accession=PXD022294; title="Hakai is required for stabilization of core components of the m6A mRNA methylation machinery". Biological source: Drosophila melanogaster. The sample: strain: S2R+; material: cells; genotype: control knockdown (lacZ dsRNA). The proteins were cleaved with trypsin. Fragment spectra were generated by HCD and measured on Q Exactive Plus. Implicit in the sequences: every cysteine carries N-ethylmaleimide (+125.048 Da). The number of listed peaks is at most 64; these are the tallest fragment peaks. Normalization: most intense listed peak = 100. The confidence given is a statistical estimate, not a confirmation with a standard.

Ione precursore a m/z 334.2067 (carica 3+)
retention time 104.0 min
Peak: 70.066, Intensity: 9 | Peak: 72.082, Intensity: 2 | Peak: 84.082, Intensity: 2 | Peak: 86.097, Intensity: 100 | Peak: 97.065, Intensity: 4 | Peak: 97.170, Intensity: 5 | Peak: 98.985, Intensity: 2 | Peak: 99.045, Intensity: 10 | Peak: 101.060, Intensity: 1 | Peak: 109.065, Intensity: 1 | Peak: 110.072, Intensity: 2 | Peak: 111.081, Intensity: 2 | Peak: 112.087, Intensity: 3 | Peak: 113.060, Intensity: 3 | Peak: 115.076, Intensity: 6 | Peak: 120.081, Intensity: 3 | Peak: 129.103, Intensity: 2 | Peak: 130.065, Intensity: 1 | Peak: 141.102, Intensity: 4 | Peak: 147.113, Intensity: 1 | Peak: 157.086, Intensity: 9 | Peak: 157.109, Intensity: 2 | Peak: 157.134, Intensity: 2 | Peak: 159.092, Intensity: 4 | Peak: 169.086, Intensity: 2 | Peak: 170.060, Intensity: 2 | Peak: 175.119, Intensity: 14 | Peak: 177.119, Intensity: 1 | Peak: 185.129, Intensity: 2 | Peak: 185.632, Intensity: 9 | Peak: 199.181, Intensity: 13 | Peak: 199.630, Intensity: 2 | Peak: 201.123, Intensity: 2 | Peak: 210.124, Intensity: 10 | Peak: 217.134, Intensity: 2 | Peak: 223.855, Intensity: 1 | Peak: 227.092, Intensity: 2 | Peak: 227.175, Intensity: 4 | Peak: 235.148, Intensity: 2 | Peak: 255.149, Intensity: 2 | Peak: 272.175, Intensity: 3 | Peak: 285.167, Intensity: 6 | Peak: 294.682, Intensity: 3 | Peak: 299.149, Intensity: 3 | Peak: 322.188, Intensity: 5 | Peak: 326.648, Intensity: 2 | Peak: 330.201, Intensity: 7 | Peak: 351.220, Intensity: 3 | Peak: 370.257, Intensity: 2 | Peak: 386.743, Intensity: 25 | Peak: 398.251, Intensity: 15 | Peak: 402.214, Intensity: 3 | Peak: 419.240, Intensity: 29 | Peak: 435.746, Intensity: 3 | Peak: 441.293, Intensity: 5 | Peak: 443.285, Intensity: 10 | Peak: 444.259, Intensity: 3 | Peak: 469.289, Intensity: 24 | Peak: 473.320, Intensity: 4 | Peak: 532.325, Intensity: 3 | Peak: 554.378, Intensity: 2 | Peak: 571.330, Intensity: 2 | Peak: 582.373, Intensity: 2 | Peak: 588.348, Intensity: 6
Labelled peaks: y1 = 175.119 | y2 = 322.188 | y3 = 419.240 | y3^2+ = 210.124 | y4 = 532.325 | b2 = 285.167 | b3 = 398.251 | b3^2+ = 199.630 | b4 = 469.289 | b4^2+ = 235.148 | b5 = 582.373 | y1-18 = 157.109 | y3-17 = 402.214 | a3 = 370.257 | a4 = 441.293 | a5 = 554.378 | internal IA-28 = 157.134 | internal IA = 185.129 | imm P = 70.066 | imm L/I = 86.097 | imm R-17 = 112.087 | imm F = 120.081
Rank 1: RQIALPFR
Confidence in the match: 0.99
Mods: none
Elemental formula: C46H77N15O10
Calculated mass: 999.5978 Da
Cleavages seen: 6 of 7
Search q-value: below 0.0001
Protein: 2-oxoglutarate dehydrogenase, mitochondrial (Ogdh1, A8JNU6)
Position in protein: 836-843
Organism: Drosophila melanogaster
Residues whose order the peaks leave open: R1-Q2